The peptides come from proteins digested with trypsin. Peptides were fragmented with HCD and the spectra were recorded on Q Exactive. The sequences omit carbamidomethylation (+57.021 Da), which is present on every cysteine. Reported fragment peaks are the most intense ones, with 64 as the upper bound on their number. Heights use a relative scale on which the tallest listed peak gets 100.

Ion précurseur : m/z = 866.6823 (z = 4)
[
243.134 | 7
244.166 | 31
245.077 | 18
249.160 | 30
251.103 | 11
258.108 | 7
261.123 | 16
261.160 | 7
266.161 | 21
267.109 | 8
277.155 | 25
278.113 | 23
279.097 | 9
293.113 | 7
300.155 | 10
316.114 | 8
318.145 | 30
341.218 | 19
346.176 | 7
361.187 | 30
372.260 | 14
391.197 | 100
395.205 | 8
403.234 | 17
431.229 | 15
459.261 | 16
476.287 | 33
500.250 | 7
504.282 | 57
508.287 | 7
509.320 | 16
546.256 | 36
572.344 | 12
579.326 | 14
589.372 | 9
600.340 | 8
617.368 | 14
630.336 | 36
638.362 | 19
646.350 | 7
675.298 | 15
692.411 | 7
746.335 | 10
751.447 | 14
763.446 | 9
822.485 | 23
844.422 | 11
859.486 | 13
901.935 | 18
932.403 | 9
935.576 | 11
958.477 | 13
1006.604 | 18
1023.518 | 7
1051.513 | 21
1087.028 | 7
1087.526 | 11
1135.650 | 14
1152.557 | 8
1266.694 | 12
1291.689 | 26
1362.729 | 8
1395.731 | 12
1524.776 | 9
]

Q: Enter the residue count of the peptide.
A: Peptide length = 30 residues.

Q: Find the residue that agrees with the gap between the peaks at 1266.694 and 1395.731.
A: For a gap of 129.037, the match is glutamate (E), with residue mass 129.043.

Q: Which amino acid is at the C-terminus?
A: K, lysine.

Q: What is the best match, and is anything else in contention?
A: {"LYNIIPYGIDEAGQ[Deamidated]IDYEEMEALAIEHKPK": "fairly confident, 95%"}

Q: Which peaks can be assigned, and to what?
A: Q[Deamidated]I internal = 243.134, y2 = 244.166, DE internal = 245.077, a2 = 249.160, DY-CO internal = 251.103, EAG internal = 258.108, PY internal = 261.123, HK internal = 266.161, EH internal = 267.109, b2 = 277.155, YN internal = 278.113, DY internal = 279.097, YE internal = 293.113, GQ[Deamidated]I internal = 300.155, DEA internal = 316.114, PYG internal = 318.145, NII internal = 341.218, y3 = 372.260, b3 = 391.197, EHK internal = 395.205, y7-NH3 2+ = 403.234, IPYG internal = 431.229, a4 = 476.287, b4 = 504.282, IEHK internal = 508.287, y4 = 509.320, PYGID internal = 546.256, a5 = 589.372, b5-NH3 = 600.340, b5 = 617.368, y5 = 638.362, PYGIDE internal = 675.298, y6 = 751.447, y7 = 822.485, y14 2+ = 844.422, y15 2+ = 901.935, y8 = 935.576, y16 2+ = 958.477, y9 = 1006.604, y18 2+ = 1051.513, y19 2+ = 1087.028, y19 2+ 13C = 1087.526, y10 = 1135.650, y11 = 1266.694, y12 = 1395.731, y13 = 1524.776

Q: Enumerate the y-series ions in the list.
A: y2, y3, y4, y5, y6, y7, y8, y9, y10, y11, y12, y13, y14, y15, y16, y18 and y19.